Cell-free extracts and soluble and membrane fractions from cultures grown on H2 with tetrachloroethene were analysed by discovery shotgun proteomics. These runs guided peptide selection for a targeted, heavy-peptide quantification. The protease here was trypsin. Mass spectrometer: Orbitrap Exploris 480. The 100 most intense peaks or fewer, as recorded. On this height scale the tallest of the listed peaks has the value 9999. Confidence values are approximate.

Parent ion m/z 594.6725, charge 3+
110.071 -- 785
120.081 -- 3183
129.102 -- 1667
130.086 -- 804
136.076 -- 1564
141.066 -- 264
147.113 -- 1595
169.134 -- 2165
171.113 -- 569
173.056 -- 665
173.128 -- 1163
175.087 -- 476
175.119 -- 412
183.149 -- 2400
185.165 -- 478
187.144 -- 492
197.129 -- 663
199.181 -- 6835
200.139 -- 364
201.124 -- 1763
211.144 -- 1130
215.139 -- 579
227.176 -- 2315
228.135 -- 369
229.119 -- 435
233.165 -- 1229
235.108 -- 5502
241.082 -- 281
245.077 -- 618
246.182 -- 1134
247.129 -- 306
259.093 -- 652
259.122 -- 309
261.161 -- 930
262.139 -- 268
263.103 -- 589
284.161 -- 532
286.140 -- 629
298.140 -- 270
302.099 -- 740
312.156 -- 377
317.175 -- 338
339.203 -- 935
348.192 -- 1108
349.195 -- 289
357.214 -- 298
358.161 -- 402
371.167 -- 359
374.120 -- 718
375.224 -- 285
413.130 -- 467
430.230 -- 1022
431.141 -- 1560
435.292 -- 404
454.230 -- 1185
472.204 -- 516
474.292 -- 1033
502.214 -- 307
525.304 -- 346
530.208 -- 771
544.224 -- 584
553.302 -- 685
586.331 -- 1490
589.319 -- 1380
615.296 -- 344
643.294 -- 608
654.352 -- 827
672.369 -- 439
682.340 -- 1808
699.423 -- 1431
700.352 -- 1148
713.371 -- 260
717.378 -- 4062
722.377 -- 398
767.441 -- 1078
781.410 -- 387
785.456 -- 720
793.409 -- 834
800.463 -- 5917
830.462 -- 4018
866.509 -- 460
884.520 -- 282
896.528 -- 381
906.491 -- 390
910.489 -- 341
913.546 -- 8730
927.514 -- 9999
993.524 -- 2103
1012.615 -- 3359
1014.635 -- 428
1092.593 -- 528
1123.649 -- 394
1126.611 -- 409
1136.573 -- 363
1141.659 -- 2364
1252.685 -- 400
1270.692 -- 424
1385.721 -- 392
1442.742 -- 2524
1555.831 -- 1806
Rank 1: LIIGDEEVLTIRPADK (very strong)
Mods: none
Elemental formula: C79H136N20O26
Theoretical neutral mass: 1780.9935 Da
Mass error: +1.2 ppm
Neutral mass: 1780.996 Da
Stretches of unproven order: T10-I11, P13-A14
Fragment ions:
y8	913.546
a2	199.181
y7	800.463
y9	1012.615
y13	1442.742
y10	1141.659
b2	227.176
y14	1555.831
y1-H2O	129.102
y1	147.113
int(GDEE)	431.141
y5	586.331
y4	430.230
y1-NH3	130.086
int(GDE)	302.099
int(DEE)	374.120
int(IGD)	286.140
y11	1270.692
int(EEV)	358.161
y11-H2O	1252.685
y10-H2O	1123.649
y12	1385.721
y8-NH3	896.528
y2	262.139
y13-NH3 2+	713.371
Probably co-isolated: DFPLQDVEVK [z=2] - y2 246.182, b2 263.103, y3 375.224, y4 474.292, y5 589.319, y6 717.378, y7 830.462, y8 927.514